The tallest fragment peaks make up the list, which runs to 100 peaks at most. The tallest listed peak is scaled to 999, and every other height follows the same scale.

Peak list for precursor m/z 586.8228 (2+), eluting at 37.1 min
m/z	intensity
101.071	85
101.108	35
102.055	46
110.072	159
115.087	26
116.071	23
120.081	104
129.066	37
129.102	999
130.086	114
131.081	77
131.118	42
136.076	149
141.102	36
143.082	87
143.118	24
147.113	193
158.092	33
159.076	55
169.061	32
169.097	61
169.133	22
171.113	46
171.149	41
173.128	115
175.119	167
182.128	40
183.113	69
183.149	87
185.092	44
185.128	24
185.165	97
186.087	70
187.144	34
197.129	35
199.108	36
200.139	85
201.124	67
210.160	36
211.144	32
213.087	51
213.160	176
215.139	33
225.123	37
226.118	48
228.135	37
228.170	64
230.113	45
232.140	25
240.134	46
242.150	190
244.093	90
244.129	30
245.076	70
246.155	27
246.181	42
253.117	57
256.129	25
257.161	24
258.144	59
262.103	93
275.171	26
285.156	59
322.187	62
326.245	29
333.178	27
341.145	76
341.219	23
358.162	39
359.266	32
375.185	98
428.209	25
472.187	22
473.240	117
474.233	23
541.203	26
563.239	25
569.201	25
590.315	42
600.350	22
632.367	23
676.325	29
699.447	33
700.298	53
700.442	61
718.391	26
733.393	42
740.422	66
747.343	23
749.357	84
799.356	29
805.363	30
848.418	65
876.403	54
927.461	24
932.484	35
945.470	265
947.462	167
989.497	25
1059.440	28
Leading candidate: KVPDQMDIVK
Confidence: almost certain
Mods: none
Chemical formula: C51H89N13O16S
Monoisotopic mass: 1171.6271 Da
Cleavages seen: 6 of 9
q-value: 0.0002
Protein: Small ribosomal subunit protein eS19A (RpS19a, P39018)
Location: 29-38
Precursor neutral mass: 1171.631 Da
Termini: one end was not made by the enzyme
Order taken from the database: K1-V2, Q5-D7
Fragment matches:
101.071  immonium Q
101.108  a1
129.102  y1-H2O
130.086  y1-NH3
147.113  y1
210.160  b2-H2O
211.144  b2-NH3
228.170  b2
246.181  y2
359.266  y3
473.240  y8^2
733.393  y6
848.418  y7
927.461  b8
945.470  y8

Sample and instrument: The biological source of the sample is Drosophila melanogaster. Proteolysis was carried out with trypsin. Data were collected with HCD fragmentation on Q Exactive.